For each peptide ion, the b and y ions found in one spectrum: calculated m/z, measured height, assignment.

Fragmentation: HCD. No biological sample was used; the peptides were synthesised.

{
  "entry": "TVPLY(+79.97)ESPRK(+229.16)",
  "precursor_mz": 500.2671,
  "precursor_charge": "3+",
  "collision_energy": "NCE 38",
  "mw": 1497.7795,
  "mz": [201.123, 315.218, 358.734, 376.276, 423.256, 544.771, 601.313, 649.839],
  "y": [12.0, 6.0, 12.0, 17.0, 6.0, 45.0, 84.0, 100.0],
  "assignment": ["b2", "y3²⁺", "y4²⁺", "y1", "y5²⁺", "y6²⁺", "y7²⁺", "y8²⁺"]
}

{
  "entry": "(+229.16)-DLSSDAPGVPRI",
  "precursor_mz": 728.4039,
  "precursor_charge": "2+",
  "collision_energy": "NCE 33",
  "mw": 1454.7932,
  "mz": [345.197, 385.256, 458.281, 484.324, 545.313, 632.345, 638.398, 662.857, 709.436, 747.372, 818.409, 824.462, 911.495, 972.484, 998.527, 1071.552, 1111.611],
  "y": [26.0, 12.0, 10.0, 1.0, 7.0, 4.0, 12.0, 12.0, 98.0, 100.0, 15.0, 2.0, 2.0, 7.0, 7.0, 11.0, 7.0],
  "assignment": ["b1", "y3", "b2", "y4", "b3", "b4", "y6", "b11²⁺", "y7", "b5", "b6", "y8", "y9", "b8", "y10", "b9", "y11"]
}

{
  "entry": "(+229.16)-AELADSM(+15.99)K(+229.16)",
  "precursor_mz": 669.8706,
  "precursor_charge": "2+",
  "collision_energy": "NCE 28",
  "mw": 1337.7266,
  "mz": [301.207, 376.276, 430.250, 543.334, 610.343, 614.371, 725.370, 729.398, 796.407, 816.430, 909.491, 963.465],
  "y": [21.1, 15.8, 36.8, 26.3, 84.2, 21.1, 15.8, 100.0, 15.8, 5.3, 10.5, 5.3],
  "assignment": ["b1", "y1", "b2", "b3", "y3", "b4", "y4", "b5", "y5", "b6", "y6", "b7"]
}

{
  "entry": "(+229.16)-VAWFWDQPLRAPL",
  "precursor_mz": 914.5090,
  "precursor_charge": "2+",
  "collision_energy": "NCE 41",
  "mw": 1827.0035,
  "mz": [229.155, 300.192, 329.239, 400.276, 456.293, 586.355, 666.430, 733.423, 764.917, 794.488, 909.515, 919.503, 1034.530, 1095.595, 1162.588, 1242.663, 1499.779],
  "y": [35.0, 5.0, 99.0, 100.0, 10.0, 48.0, 22.0, 37.0, 4.0, 63.0, 4.0, 6.0, 27.0, 7.0, 8.0, 6.0, 3.0],
  "assignment": ["y2", "y3", "b1", "b2", "y4", "b3", "y6", "b4", "b10²⁺", "y7", "y8", "b5", "b6", "y9", "b7", "y10", "y12"]
}

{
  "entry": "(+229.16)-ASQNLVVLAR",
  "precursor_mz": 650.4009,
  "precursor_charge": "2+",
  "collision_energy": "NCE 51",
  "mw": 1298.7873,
  "mz": [175.119, 246.156, 301.207, 359.240, 388.239, 458.309, 516.298, 557.377, 630.341, 670.461, 743.425, 842.493],
  "y": [50.0, 7.0, 25.0, 5.0, 24.0, 5.0, 49.0, 2.0, 100.0, 2.0, 27.0, 4.0],
  "assignment": ["y1", "y2", "b1", "y3", "b2", "y4", "b3", "y5", "b4", "y6", "b5", "b6"]
}

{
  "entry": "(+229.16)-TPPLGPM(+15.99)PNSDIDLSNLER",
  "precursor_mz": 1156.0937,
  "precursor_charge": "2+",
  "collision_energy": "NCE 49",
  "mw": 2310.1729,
  "mz": [175.119, 304.162, 331.218, 417.246, 531.289, 618.321, 638.407, 695.429, 731.405, 846.432, 942.462, 959.516, 1074.543, 1161.575, 1275.618, 1372.670],
  "y": [82.0, 11.0, 55.0, 11.0, 11.0, 14.0, 6.0, 14.0, 100.0, 16.0, 2.0, 37.0, 7.0, 7.0, 5.0, 10.0],
  "assignment": ["y1", "y2", "b1", "y3", "y4", "y5", "b4", "b5", "y6", "y7", "y17²⁺", "y8", "y9", "y10", "y11", "y12"]
}

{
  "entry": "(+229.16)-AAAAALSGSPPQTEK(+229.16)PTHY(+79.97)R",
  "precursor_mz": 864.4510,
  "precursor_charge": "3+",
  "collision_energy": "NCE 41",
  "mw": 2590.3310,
  "mz": [175.119, 301.207, 372.244, 418.149, 443.282, 514.319, 555.208, 555.787, 585.356, 620.308, 656.255, 670.832, 698.440, 753.308, 785.472, 831.914, 842.493, 929.525, 1110.566, 1340.656, 1565.767],
  "y": [19.0, 35.0, 38.0, 6.0, 47.0, 66.0, 6.0, 6.0, 100.0, 1.0, 2.0, 2.0, 28.0, 24.0, 14.0, 11.0, 10.0, 19.0, 5.0, 2.0, 7.0],
  "assignment": ["y1", "b1", "b2", "y2", "b3", "b4", "y3", "y6²⁺", "b5", "y7²⁺", "y4", "y8²⁺", "b6", "y5", "b7", "y11²⁺", "b8", "b9", "y6", "y8", "y10"]
}

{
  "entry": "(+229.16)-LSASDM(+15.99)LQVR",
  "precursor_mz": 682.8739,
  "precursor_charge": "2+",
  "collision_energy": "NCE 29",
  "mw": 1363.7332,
  "mz": [175.119, 274.187, 343.254, 430.286, 501.323, 662.365, 703.382, 850.418, 864.424, 935.461, 963.502, 1022.494, 1091.560, 1190.629],
  "y": [31.0, 4.0, 43.0, 10.0, 10.0, 53.0, 100.0, 14.0, 7.0, 9.0, 10.0, 36.0, 14.0, 12.0],
  "assignment": ["y1", "y2", "b1", "b2", "b3", "y5", "b5", "b6", "y7", "y8", "b7", "y9", "b8", "b9"]
}

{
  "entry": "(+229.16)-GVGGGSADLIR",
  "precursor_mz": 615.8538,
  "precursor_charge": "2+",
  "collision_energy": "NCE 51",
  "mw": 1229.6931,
  "mz": [175.119, 287.192, 288.203, 386.260, 401.287, 443.282, 500.303, 516.314, 557.324, 587.351, 644.357, 715.394, 830.421, 845.448],
  "y": [100.0, 52.0, 12.0, 20.0, 42.0, 18.0, 17.0, 2.0, 26.0, 2.0, 27.0, 9.0, 38.0, 2.0],
  "assignment": ["y1", "b1", "y2", "b2", "y3", "b3", "b4", "y4", "b5", "y5", "b6", "b7", "b8", "y9"]
}